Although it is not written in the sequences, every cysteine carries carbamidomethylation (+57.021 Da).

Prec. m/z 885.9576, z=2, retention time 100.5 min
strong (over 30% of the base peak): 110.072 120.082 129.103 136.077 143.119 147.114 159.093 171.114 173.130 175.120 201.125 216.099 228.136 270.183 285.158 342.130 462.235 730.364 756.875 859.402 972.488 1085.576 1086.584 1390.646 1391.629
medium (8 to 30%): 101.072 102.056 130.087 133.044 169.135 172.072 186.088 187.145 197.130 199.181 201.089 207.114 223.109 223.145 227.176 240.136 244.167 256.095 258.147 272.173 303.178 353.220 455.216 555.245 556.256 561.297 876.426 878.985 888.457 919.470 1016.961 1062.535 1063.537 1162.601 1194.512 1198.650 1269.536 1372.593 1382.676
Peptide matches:
  VAEDGTILLEPEDIEK, probability 99%
PTMs: none | Molecular formula: C77H127N17O30 | Monoisotopic mass: 1769.8935 Da | Cleavages seen: 8 of 15 | Protein match: Translation initiation factor eIF4G (TIF4631, A0A1D8PI73)
Peak assignments: 102.056 [immonium E], 129.103 [y1-H2O], 130.087 [y1-NH3], 143.119 [a2], 147.114 [y1], 171.114 [b2], 258.147 [y2-H2O], 342.130 [internal PED], 455.216 [internal PEDI], 555.245 [b6-H2O], 730.364 [y6], 859.402 [y7], 972.488 [y8], 1085.576 [y9], 1086.584 [y9+i], 1198.650 [y10], 1382.676 [b13]

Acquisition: The sample under study is from Candida albicans. Sample details: material: isolated mitochondria; extract: FASP trypsin digest. Digested with trypsin. Run on LTQ Orbitrap Elite, fragmented with HCD.